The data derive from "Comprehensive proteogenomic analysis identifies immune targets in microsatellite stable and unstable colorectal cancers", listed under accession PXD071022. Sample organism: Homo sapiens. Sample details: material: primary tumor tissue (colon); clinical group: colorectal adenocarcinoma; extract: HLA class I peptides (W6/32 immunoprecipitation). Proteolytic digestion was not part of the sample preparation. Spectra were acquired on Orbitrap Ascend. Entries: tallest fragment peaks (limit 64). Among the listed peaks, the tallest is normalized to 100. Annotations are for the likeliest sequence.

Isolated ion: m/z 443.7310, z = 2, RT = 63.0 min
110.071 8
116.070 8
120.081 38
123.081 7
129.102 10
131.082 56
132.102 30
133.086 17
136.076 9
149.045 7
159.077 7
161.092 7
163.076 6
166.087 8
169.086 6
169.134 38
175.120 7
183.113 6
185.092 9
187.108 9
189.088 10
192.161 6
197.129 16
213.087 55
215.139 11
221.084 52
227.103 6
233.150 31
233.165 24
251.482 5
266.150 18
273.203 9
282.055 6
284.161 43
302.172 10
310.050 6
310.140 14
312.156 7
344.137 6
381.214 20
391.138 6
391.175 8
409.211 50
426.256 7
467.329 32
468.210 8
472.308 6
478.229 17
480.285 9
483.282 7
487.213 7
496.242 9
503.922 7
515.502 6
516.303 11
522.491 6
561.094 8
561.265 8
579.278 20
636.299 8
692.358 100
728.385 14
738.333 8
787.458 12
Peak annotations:
y1 +L 132.10
y2 +T 233.15
y5 +PVS 516.30
y7 +PD 728.39
b2 +SA 159.08
b5 +PDP 468.21
y2-H2O 215.14
y3-H2O 302.17
b7-H2O 636.30
a2 131.08
Suggested sequence: SAPDPVSTL (prob. 0.99)
Modified residues: none; Chemical formula: C38H63N9O15; Share of listed intensity explained: 18%; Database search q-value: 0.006; From protein: Fibronectin type III domain-containing protein 3B (FNDC3B, Q53EP0); Residues: 859-867; Species: Homo sapiens; Neutral mass: 885.447 Da; Order not fixed by the main ion series: S1-A2, P3-D4, V6-S7